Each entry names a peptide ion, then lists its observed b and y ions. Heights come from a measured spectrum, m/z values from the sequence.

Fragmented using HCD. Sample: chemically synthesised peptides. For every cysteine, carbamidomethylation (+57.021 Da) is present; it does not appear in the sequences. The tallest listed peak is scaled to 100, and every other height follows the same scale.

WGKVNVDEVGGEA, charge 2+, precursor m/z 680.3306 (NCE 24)
219.098|16.0(y2) 276.119|18.0(y3) 333.140|56.0(y4) 372.203|12.0(b3) 432.209|35.0(y5) 471.271|15.0(b4)
514.264|8.0(b9^2+) 542.775|18.0(b10^2+) 571.285|18.0(b11^2+) 585.314|13.0(b5) 635.807|100.0(b12^2+) 676.278|20.0(y7)
684.383|51.0(b6) 799.410|24.0(b7) 889.390|9.0(y9) 928.452|51.0(b8) 1027.521|94.0(b9) 1084.542|42.0(b10)
1141.564|36.0(b11) 1173.575|14.0(y12)

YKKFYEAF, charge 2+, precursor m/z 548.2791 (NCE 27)
166.086|100.0(y1) 237.123|53.0(y2) 292.166|22.0(b2) 366.166|5.0(y3) 420.261|3.0(b3) 430.221|13.0(b6^2+)
465.740|86.0(b7^2+) 466.747|14.0(y7^2+) 529.229|3.0(y4) 567.329|12.0(b4) 730.392|13.0(b5) 804.393|69.0(y6)
859.435|42.0(b6) 930.472|60.0(b7) 932.488|20.0(y7)

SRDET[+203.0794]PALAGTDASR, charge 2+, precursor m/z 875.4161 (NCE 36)
175.119|27.0(y1) 244.140|21.0(b2) 262.151|14.0(y2) 333.188|100.0(y3) 359.167|23.0(b3) 448.215|4.0(y4)
488.210|29.0(b4) 606.284|4.0(y6) 677.321|5.0(y7) 790.405|7.0(y8) 792.337|4.0(b5) 958.495|46.0(y10)
1262.622|13.0(y11) 1391.665|7.0(y12) 1417.644|31.0(b12) 1506.692|7.0(y13)

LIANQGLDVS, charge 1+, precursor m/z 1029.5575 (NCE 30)
205.118|8.1(y2) 227.175|97.3(b2) 298.213|54.1(b3) 412.255|87.8(b4) 540.314|100.0(b5) 597.336|67.6(b6)
618.309|25.7(y6) 710.420|23.0(b7) 732.352|18.9(y7) 803.389|9.5(y8) 825.446|89.2(b8) 924.515|18.9(b9)

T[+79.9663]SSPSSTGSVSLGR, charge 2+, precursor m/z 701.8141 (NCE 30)
175.119|3.0(y1) 232.140|7.0(y2) 269.053|10.0(b2) 345.224|4.0(y3) 356.085|3.0(b3) 432.257|15.0(y4)
524.275|100.0(y11^2+) 531.325|6.0(y5) 567.791|9.0(y12^2+) 618.357|8.0(y6) 675.378|30.0(y7) 776.426|19.0(y8)
863.458|21.0(y9) 950.490|20.0(y10) 1047.543|62.0(y11) 1134.575|2.0(y12)

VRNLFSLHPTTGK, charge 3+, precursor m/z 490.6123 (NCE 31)
147.113|14.0(y1) 204.134|10.0(y2) 252.145|10.0(y5^2+) 256.177|1.0(b2) 305.182|16.0(y3) 315.690|2.0(b5^2+)
320.674|22.0(y6^2+) 359.206|4.0(b6^2+) 370.220|4.0(b3) 377.216|2.0(y7^2+) 406.230|12.0(y4) 420.732|2.0(y8^2+)
483.304|11.0(b4) 484.277|26.0(b8^2+) 503.282|100.0(y5) 532.804|1.0(b9^2+) 583.327|4.0(b10^2+) 607.830|2.0(y11^2+)
630.372|19.0(b5) 633.851|2.0(b11^2+) 640.341|12.0(y6) 662.362|9.0(b12^2+) 717.404|22.0(b6) 753.425|3.0(y7)
830.488|68.0(b7) 840.457|4.0(y8) 967.547|16.0(b8)

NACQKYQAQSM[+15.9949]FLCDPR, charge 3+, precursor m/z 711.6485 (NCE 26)
175.119|5.0(y1) 186.087|9.0(b2) 272.172|100.0(y2) 346.118|7.0(b3) 383.171|1.0(b6^2+) 387.199|3.0(y3)
447.200|2.0(b7^2+) 474.177|2.0(b4) 482.719|4.0(b8^2+) 521.228|2.0(y8^2+) 546.748|3.0(b9^2+) 547.229|12.0(y4)
585.258|2.0(y9^2+) 590.264|3.0(b10^2+) 620.776|1.0(y10^2+) 660.313|13.0(y5) 663.782|2.0(b11^2+) 737.316|2.0(b12^2+)
765.335|5.0(b6) 766.337|2.0(y12^2+) 807.382|20.0(y6) 830.385|2.0(y13^2+) 893.393|7.0(b7) 894.414|5.0(y14^2+)
954.417|6.0(y7) 964.431|8.0(b8) 974.429|10.0(y15^2+) 1041.449|14.0(y8) 1092.489|4.0(b9) 1169.508|2.0(y9)
1240.545|2.0(y10)

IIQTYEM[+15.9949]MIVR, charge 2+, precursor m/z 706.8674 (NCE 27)
175.119|24.5(y1) 227.175|47.9(b2) 274.187|23.4(y2) 355.234|30.9(b3) 387.271|13.8(y3) 397.699|3.2(y6^2+)
456.282|10.6(b4) 479.230|8.5(y7^2+) 518.312|16.0(y4) 529.754|1.1(y8^2+) 593.783|34.0(y9^2+) 650.325|9.6(y10^2+)
665.347|24.5(y5) 794.390|54.2(y6) 957.453|60.6(y7) 1058.501|100.0(y8) 1186.559|78.7(y9) 1299.644|3.2(y10)